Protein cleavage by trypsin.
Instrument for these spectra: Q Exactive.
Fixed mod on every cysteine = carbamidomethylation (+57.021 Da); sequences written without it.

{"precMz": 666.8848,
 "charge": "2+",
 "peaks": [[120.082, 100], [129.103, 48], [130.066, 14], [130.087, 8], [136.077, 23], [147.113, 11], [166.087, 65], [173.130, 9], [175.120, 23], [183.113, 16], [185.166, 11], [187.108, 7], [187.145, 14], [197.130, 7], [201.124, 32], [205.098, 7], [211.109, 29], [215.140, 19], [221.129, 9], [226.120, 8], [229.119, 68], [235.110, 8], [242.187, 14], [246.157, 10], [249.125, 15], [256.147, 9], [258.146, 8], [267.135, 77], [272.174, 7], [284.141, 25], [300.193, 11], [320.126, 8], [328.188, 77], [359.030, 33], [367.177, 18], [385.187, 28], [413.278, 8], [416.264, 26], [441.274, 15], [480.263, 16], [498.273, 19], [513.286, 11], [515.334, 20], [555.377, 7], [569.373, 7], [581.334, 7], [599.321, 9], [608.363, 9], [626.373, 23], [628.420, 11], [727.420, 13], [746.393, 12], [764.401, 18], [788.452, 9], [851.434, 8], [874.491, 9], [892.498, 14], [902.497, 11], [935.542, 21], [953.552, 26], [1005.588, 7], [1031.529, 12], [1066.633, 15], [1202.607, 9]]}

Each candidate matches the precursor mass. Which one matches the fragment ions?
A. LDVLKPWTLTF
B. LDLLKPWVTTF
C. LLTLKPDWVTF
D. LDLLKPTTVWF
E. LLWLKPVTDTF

Option A.

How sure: 99%
Ions assigned:
mz,ion
120.082,imm. F
166.087,y1
187.145,int TL-CO
197.130,int TL-H2O
201.124,a2
211.109,b2-H2O
215.140,int TL
229.119,b2
242.187,int LK
249.125,y2-H2O
256.147,int PW-CO
267.135,y2
284.141,int PW
300.193,a3
328.188,b3
367.177,int PWT-H2O
385.187,int PWT
413.278,a4
441.274,b4
498.273,int PWTL
513.286,int KPWT
569.373,b5
599.321,int PWTLT
746.393,y6-H2O
764.401,y6
874.491,y7-H2O
892.498,y7
935.542,b8-H2O
953.552,b8
1005.588,y8
1066.633,b9